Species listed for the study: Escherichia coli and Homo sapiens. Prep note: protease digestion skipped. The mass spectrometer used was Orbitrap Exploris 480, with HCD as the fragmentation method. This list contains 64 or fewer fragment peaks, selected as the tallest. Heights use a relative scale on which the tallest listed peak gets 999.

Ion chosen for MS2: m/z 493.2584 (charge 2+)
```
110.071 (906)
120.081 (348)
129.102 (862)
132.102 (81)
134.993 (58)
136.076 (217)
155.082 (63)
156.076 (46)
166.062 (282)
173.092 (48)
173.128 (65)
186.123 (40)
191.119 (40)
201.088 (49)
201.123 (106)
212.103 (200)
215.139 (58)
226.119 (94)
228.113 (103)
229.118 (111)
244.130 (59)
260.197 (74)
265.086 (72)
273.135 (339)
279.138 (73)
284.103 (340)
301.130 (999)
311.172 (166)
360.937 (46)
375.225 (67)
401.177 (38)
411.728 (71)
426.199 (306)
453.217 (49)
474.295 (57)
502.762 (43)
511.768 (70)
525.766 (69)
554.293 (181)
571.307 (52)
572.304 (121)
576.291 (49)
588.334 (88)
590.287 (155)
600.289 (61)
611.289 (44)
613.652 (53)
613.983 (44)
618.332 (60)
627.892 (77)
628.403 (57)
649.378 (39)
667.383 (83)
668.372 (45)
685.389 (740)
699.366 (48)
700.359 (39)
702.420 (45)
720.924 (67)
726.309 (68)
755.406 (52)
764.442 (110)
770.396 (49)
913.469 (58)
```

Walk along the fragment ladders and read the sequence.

The neutral mass calculated from the precursor m/z 493.2584 and charge 2+ is 984.502 Da.

The y ions, taken from the C-terminus, build up from water plus a proton (19.018):
y1 132.102: +113.084 = L/I
y2 260.197: +128.095 = K
y3 375.225: +115.028 = D
y4 474.295: +99.070 = V
y5 588.334: +114.039 = N
y6 685.389: +97.055 = P
Subtract the last y ion from the whole peptide (MH+): 300.12 = possibly H + Y, or N + W

Here is the b series, read from the N-terminus and starting from a proton (1.007):
b2 301.130: +300.123 = possibly H + Y, or N + W
b(n) 611.289: +310.159 = an unresolved gap
Last b -> MH+ - H2O (whole peptide): 356.21 = an unresolved gap

These steps get as far as {300.123}PNVDKL, leaving the gaps open. Read L as L or I.

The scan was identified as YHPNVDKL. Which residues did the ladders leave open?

Gap 300.123 -> YH (300.122)
Calculated mass 984.503 Da; observed 984.502 Da.

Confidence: high, 99%
Ions assigned: b2 301.13, immonium H 110.07, y6 685.39, a2 273.14, PNVD internal 426.20, immonium Y 136.08, PN internal 212.10, PNVDK internal 554.29, PNV internal 311.17, y5 588.33, y6-H2O 667.38, y1 132.10, y2 260.20, y7^2+ 411.73, y3 375.23, DK internal 244.13, y4 474.30, y5-NH3 571.31, b5 611.29